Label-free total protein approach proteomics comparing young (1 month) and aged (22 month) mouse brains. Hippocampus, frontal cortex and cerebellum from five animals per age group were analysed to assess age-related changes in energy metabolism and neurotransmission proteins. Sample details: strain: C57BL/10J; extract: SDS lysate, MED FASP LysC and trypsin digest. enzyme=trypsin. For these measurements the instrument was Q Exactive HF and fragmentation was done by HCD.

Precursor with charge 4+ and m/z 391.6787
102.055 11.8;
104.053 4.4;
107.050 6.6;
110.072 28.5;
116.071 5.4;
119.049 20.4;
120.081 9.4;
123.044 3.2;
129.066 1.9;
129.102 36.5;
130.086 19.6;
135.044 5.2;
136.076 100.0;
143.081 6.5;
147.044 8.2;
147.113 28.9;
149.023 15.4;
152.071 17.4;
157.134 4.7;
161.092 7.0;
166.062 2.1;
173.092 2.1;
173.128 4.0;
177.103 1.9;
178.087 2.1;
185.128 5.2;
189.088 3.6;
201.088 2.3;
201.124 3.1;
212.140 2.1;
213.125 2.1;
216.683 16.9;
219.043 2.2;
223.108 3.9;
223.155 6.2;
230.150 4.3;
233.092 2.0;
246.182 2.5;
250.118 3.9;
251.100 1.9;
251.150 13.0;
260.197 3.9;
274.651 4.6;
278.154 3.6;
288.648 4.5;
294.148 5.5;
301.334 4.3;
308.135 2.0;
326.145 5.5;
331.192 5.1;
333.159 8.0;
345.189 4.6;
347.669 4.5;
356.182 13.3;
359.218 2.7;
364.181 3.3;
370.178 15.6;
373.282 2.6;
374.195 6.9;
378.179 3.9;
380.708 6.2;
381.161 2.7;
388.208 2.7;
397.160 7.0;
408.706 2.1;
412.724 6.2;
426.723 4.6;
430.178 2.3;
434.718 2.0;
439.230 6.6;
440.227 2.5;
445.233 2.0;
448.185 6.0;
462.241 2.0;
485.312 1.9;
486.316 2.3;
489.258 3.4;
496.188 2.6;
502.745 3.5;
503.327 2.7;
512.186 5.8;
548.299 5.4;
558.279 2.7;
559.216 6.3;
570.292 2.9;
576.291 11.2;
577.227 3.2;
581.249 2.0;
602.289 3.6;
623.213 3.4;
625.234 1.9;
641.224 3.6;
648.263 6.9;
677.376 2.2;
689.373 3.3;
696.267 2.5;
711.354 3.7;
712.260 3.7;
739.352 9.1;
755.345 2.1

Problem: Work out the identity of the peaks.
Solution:
ion	m/z
y1+	147.113
y2+	294.148
y3+	397.160
y4+	512.186
y5+	641.224
y6+	712.260
b2+	251.100
b5+	602.289
b6+	739.352
b6++	370.178
b7++	426.723
b8++	462.241
y1-H2O+	129.102
y1-NH3+	130.086
y2-CH4SO+	230.150
y3-CH4SO+	333.159
y4-CH4SO+	448.185
y5-CH4SO+	577.227
y5-H2O+	623.213
y6-CH4SO+	648.263
b2-H2O+	233.092
a2+	223.108
a6+	711.354
internal STH-H2O	308.135
internal STH	326.145
internal HLH	388.208
internal STHL	439.230
internal THLH	489.258
E immonium	102.055
M immonium	104.053
H immonium	110.072
Y immonium	136.076

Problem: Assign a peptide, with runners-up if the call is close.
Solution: YSTHLHLAEDCM[Oxidation]K (0.99)